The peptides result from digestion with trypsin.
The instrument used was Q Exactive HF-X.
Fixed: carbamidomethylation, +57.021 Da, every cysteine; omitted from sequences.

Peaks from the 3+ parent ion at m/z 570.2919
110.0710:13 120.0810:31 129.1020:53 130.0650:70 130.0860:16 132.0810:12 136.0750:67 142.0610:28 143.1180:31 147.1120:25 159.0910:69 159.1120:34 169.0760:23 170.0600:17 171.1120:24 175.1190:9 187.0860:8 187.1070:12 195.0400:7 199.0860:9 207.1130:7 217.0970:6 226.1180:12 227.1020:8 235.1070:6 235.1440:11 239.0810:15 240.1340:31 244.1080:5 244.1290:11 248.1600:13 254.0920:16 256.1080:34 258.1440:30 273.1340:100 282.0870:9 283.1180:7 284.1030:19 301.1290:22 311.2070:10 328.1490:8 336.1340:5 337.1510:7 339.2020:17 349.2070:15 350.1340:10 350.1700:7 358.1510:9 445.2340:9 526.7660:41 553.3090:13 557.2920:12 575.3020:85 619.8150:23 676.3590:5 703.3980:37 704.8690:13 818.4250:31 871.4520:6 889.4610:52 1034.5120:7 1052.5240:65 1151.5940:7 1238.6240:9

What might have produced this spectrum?
1) NWGLSVYADKPETTK [high]

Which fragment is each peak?
- 129.1020: y1-H2O
- 130.0860: y1-NH3
- 136.0750: Y immonium
- 143.1180: internal-GL-CO
- 147.1120: y1
- 159.0910: W immonium
- 159.1120: internal-SV-CO
- 171.1120: internal-GL
- 187.1070: internal-SV
- 207.1130: internal-YA-CO
- 227.1020: internal-PE
- 235.1070: internal-YA
- 240.1340: internal-GLS-H2O
- 244.1080: internal-WG
- 244.1290: internal-DK
- 248.1600: y2
- 258.1440: internal-GLS
- 273.1340: a2
- 283.1180: b2-H2O
- 284.1030: b2-NH3
- 301.1290: b2
- 328.1490: internal-PET
- 349.2070: y3
- 350.1340: internal-YAD
- 350.1700: internal-SVY
- 358.1510: b3
- 445.2340: y8++
- 526.7660: y9++
- 557.2920: y5-H2O
- 575.3020: y5
- 619.8150: y11++
- 676.3590: y12++
- 703.3980: y6
- 704.8690: y13++
- 818.4250: y7
- 871.4520: y8-H2O
- 889.4610: y8
- 1034.5120: y9-H2O
- 1052.5240: y9
- 1151.5940: y10
- 1238.6240: y11

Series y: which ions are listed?
y1, y2, y3, y5, y6, y7, y8, y9, y10, y11, y12 and y13.

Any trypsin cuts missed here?
It has none.

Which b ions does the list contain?
b2 and b3.